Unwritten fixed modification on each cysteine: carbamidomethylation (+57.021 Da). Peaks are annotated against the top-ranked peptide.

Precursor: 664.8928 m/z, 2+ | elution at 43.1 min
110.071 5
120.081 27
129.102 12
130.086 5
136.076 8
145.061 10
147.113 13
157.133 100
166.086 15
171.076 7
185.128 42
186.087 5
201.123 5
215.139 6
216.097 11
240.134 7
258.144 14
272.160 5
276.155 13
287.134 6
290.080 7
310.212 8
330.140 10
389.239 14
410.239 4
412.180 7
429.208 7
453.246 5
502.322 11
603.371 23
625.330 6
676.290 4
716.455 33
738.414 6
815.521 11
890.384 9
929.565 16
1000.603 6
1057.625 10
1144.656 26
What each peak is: 129.10 is y1-H2O, 130.09 is y1-NH3, 145.06 is internal SG, 147.11 is y1, 157.13 is a2, 185.13 is b2, 186.09 is internal AN, 201.12 is internal LS, 215.14 is internal LT, 216.10 is internal SGA, 258.14 is y2-H2O, 272.16 is b3, 276.16 is y2, 330.14 is internal SGAN, 389.24 is y3, 502.32 is y4, 603.37 is y5, 716.46 is y6, 815.52 is y7, 929.57 is y8, 1000.60 is y9, 1057.63 is y10, 1144.66 is y11
Rank 1: ALSGANVLTLIEK
Estimated confidence: secure
Monoisotopic mass: 1327.7711 Da
Precursor error: -0.1 ppm
Backbone bonds with an ion: 11 of 12
Measured neutral mass: 1327.771 Da
Order taken from the database: A1-L2

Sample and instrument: The sample material stems from Homo sapiens. Sample conditions: run type: fraction series; strain: MHCC97H; material: cells; health: hepatocellular carcinoma; method: Q Exactive, data-dependent LC-MS/MS. The technique used to fragment the peptides was HCD.